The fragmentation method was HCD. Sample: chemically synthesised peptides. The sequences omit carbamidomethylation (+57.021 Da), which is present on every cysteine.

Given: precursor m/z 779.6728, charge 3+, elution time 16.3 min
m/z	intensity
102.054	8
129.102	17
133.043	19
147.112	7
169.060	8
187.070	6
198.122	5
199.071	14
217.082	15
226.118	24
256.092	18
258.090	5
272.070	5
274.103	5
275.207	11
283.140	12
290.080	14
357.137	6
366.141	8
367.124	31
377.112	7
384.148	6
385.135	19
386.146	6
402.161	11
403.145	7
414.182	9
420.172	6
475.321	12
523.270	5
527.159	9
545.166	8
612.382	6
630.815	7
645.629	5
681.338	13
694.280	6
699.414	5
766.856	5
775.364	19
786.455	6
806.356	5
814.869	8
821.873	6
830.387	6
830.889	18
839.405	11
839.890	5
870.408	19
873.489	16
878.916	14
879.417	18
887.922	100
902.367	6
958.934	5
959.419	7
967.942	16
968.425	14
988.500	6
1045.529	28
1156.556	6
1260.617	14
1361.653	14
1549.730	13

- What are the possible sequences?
  EGSECPQGMTSQGDSSSHSLKK
Chance of being right: 0.99

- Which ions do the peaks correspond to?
    102.054 a1
  129.102 y1-H2O
  133.043 immonium C(cam)
  147.112 y1
  169.060 b2-H2O
  187.070 b2
  198.122 int PQ-CO
  199.071 int SE-H2O
  217.082 int SE
  226.118 int PQ
  256.092 b3-H2O
  258.090 int CP
  272.070 int EC-H2O
  274.103 b3
  275.207 y2
  283.140 int PQG
  290.080 int EC
  377.112 int SEC
  385.135 b4-H2O
  386.146 int CPQ
  403.145 b4
  414.182 int PQGM
  475.321 y4
  523.270 y10++
  545.166 b5-H2O
  612.382 y5
  630.815 y12++
  681.338 y13++
  699.414 y6
  766.856 y15-NH3++
  775.364 y15++
  786.455 y7
  830.387 y16-H2O++
  830.889 y16-NH3++
  839.405 y16++
  873.489 y8
  878.916 y17-H2O++
  879.417 y17-NH3++
  887.922 y17++
  958.934 y18-H2O++
  959.419 y18-NH3++
  967.942 y18++
  988.500 y9
  1045.529 y10
  1156.556 y11-NH3
  1260.617 y12
  1361.653 y13
  1549.730 y15

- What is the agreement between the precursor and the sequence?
  The theoretical value, m/z 779.6742, yields a relative error of -1.8 ppm.

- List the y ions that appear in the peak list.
  y1, y2, y4, y5, y6, y7, y8, y9, y10, y12, y13, y15, y16, y17 and y18.